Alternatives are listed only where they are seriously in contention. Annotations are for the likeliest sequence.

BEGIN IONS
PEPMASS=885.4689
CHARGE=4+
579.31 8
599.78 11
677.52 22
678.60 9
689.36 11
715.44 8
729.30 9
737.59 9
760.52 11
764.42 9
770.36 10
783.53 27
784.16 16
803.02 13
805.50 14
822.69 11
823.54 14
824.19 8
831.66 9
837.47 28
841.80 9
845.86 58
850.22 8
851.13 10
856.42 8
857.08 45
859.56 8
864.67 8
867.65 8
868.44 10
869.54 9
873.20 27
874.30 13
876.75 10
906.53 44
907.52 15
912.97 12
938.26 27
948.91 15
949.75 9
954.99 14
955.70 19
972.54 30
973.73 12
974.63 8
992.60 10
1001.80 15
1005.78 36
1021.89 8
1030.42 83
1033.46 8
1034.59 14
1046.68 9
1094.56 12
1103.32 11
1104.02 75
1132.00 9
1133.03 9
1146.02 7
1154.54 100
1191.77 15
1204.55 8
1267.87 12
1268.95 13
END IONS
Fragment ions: no ion series assigned
Top candidate: no reliable match

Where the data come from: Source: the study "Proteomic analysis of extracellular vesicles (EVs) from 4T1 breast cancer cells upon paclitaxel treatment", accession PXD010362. The sample was prepared from Mus musculus. Conditions of this sample: strain: 4T1; material: extracellular vesicles; treatment: vehicle (cremophor); time: 72 h; medium: EV-depleted medium with 5% FBS. Instrument: LTQ Orbitrap Elite. Low-resolution MS/MS; allow 0.5 m/z on fragment masses.